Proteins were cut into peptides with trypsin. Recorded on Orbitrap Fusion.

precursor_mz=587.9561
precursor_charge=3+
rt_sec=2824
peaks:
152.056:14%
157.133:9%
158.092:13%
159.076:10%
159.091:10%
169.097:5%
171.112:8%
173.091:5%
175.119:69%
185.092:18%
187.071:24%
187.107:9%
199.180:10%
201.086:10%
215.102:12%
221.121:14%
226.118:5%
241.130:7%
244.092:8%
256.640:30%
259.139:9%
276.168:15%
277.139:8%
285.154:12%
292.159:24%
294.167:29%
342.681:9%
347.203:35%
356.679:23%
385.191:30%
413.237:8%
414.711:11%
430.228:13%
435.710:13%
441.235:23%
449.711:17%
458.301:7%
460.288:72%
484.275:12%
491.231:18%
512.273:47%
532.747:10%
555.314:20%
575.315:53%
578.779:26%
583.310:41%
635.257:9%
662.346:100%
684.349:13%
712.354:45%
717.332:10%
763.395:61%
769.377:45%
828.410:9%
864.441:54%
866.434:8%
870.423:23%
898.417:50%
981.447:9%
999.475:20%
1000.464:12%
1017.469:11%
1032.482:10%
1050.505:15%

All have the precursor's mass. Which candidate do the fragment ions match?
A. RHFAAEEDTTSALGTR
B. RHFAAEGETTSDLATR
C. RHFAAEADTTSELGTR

RHFAAEGETTSDLATR, choice B.

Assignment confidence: confident, 99%
Labelled peaks:
* 158.092 = y1-NH3
* 159.076 = internal EG-CO
* 173.091 = internal AT
* 175.119 = y1
* 187.071 = internal EG
* 201.086 = internal AE
* 221.121 = b3++
* 256.640 = b4++
* 259.139 = y2-NH3
* 276.168 = y2
* 277.139 = b2-NH3
* 292.159 = b5++
* 294.167 = b2
* 347.203 = y3
* 356.679 = b6++
* 385.191 = b7++
* 413.237 = a3
* 441.235 = b3
* 449.711 = b8++
* 460.288 = y4
* 484.275 = a4
* 491.231 = b9-H2O++
* 512.273 = b4
* 555.314 = a5
* 575.315 = y5
* 583.310 = b5
* 662.346 = y6
* 712.354 = b6
* 763.395 = y7
* 769.377 = b7
* 864.441 = y8
* 870.423 = a8
* 898.417 = b8
* 981.447 = b9-H2O
* 999.475 = b9
* 1050.505 = y10